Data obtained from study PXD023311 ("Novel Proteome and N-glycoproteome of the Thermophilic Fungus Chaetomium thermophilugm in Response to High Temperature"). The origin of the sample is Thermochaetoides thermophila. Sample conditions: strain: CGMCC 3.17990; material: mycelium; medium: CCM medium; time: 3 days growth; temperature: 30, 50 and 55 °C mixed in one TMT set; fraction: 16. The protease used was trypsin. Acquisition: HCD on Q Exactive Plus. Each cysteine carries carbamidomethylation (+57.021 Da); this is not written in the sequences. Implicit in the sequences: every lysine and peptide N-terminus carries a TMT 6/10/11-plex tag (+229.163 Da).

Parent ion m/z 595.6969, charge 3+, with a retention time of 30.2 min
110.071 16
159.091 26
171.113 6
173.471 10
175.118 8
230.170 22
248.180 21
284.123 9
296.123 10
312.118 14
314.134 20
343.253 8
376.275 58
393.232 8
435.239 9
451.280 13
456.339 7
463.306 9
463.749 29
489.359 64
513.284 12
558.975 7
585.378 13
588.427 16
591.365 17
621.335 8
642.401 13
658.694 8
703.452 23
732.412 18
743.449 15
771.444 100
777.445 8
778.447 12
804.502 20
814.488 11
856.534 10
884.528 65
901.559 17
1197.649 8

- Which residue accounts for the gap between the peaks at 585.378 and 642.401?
  Here the gap is 57.023, a match for glycine (G) with its residue mass of 57.021.

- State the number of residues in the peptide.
  Number of residues: 12.

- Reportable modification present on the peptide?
  No, nothing to report.

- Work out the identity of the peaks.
  intact tag = 230.170, internal PTD-H2O = 296.123, internal PTD = 314.134, b1 = 343.253, y1 = 376.275, y6++ = 451.280, b2 = 456.339, y2 = 489.359, b3 = 585.378, y3 = 588.427, b4 = 642.401, y4 = 703.452, a5 = 743.449, b5 = 771.444, y5 = 804.502, a6 = 856.534, b6 = 884.528, y6 = 901.559, b9 = 1197.649

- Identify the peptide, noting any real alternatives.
  ILEGELPTDVIK
Est. probability: 0.99
Other candidates: none

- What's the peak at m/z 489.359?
  The ion y2 accounts for m/z 489.359: the last 2 residues (IK), charge 1+.

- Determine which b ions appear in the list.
  b1, b2, b3, b4, b5, b6 and b9.

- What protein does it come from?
  Uncharacterized protein (CTHT_0061420, G0SFB1, Chaetomium thermophilum), residues 633 to 644.

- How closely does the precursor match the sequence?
  A theoretical m/z of 595.6973 puts the error at -0.7 ppm.